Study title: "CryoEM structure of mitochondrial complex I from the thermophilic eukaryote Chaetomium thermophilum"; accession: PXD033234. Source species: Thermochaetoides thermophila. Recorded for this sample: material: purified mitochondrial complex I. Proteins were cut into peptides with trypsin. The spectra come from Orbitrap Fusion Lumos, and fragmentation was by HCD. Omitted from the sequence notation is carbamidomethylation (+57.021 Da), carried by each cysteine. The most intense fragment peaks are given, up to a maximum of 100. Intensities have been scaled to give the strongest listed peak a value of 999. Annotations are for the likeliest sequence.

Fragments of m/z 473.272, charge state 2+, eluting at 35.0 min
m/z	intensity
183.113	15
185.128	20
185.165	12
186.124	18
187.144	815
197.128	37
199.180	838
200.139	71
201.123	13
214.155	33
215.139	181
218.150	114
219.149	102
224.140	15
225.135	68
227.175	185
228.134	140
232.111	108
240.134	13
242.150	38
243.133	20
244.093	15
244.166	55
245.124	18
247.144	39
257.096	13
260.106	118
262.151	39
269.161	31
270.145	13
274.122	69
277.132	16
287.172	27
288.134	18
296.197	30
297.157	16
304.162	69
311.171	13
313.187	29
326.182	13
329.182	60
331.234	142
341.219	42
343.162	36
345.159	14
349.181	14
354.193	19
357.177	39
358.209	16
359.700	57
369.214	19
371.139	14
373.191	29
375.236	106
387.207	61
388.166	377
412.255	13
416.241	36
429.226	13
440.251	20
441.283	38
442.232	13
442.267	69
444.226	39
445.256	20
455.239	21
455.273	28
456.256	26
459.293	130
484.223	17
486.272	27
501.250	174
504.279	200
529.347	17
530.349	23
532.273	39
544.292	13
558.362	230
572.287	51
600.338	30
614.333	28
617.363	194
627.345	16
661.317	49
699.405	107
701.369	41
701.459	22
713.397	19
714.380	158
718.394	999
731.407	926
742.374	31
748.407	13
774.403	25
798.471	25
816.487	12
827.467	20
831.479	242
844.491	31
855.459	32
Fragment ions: 187.14: a2, 197.13: b2-H2O, 215.14: b2, 245.12: y2-NH3, 262.15: y2, 311.17: b3-H2O, 329.18: b3, 341.22: LNL internal, 357.18: NLE internal, 358.21: y3-NH3, 375.24: y3, 442.27: b4, 486.27: y4-H2O, 504.28: y4, 600.34: y5-NH3, 617.36: y5, 713.40: y6-H2O, 714.38: y6-NH3, 731.41: y6, 827.47: y7-NH3, 844.49: y7
Ranking:
1. TLNLELSR 99%
Mods: none | Calculated mass: 944.5291 Da | Cleavages seen: 6 of 7 | From protein: Uncharacterized protein (CTHT_0071690, G0SFQ1) | Protein's organism: Chaetomium thermophilum | Observed mass: 944.529 Da | Order taken from the database: S7-R8
Probable second peptide in the scan: LLCVQIAK, 2+, precursor 472.78. Ions: 218.15: y2, 227.18: b2, 331.23: y3, 387.21: b3, 459.29: y4, 558.36: y5, 614.33: b5, 718.39: y6, 831.48: y7